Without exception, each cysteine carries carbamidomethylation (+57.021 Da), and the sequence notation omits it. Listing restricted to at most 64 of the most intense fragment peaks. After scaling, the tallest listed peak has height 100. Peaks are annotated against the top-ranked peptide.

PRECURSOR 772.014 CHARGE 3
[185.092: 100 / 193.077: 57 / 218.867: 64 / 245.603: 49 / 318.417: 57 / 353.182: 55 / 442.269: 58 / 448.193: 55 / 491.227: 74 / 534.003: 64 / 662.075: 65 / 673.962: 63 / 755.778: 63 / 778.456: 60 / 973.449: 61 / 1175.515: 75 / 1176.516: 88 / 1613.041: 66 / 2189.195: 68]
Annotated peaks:
y15++ 973.449
b2 +SP 185.092
Candidate peptides: {"SPPSFNDDTYSFYYPTEKR": 0.60, "PSVSPDAPSDSVSDTPFHCPSK": 0.15}
Another sequence also explains some of the peaks.
Measured neutral mass: 2313.020 Da

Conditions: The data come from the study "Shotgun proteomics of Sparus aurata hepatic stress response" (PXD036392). Species: Sparus aurata. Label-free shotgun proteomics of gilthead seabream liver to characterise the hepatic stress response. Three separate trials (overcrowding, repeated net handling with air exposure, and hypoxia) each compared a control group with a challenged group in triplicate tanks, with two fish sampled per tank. Sample details: material: liver; trial: overcrowding; time: 54 days. Proteins were proteolysed with trypsin. Tandem mass spectra were obtained on Q Exactive.